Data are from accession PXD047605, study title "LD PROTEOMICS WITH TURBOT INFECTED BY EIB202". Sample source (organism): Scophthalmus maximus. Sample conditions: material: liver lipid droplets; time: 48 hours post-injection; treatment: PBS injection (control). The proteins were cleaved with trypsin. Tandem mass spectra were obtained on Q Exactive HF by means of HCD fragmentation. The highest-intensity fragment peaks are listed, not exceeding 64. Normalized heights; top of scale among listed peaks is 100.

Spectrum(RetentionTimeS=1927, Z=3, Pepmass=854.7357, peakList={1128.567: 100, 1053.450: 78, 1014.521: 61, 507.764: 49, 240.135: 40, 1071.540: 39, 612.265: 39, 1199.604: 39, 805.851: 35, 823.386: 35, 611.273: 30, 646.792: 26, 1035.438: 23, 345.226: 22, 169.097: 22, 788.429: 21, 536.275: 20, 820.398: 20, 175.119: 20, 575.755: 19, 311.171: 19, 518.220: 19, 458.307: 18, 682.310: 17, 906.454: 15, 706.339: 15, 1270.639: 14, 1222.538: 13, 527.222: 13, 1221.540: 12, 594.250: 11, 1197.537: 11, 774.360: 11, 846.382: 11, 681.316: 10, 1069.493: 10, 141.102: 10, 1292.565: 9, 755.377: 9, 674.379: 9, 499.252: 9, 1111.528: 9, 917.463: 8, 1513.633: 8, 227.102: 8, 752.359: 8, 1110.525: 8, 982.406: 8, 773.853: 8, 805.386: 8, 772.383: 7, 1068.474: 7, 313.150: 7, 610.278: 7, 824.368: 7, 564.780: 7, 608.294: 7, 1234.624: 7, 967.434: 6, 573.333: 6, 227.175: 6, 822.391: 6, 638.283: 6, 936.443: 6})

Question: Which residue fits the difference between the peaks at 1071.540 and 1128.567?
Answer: The observed gap, 57.027, agrees with the residue mass of glycine (G), 57.021.

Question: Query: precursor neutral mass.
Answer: Result 2561.185 Da; calc: (m/z − 1.00728) × 3.

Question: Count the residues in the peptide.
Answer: Residue count: 27.

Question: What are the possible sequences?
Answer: SPDPSQPDGTAPAAAAGGPENTDIGLR (good, 90%)

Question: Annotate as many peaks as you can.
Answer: 175.12 = y1 | 345.23 = y3 | 458.31 = y4 | 573.33 = y5 | 674.38 = y6 | 788.43 = y7 | 917.46 = y8 | 1014.52 = y9 | 507.76 = y9++ | 1071.54 = y10 | 536.28 = y10++ | 1128.57 = y11 | 564.78 = y11++ | 1199.60 = y12 | 1270.64 = y13 | 755.38 = y16++ | 612.27 = b6 | 982.41 = b10 | 1053.45 = b11 | 1221.54 = b13 | 1292.57 = b14 | 499.25 = y9-NH3++ | 1111.53 = y11-NH3 | 594.25 = b6-H2O | 1035.44 = b11-H2O | 141.10 = AP-CO internal | 169.10 = AP internal | 227.10 = PE internal | 240.14 = APA internal | 311.17 = APAA internal | 313.15 = PSQ internal | 1222.54 = b13 isotope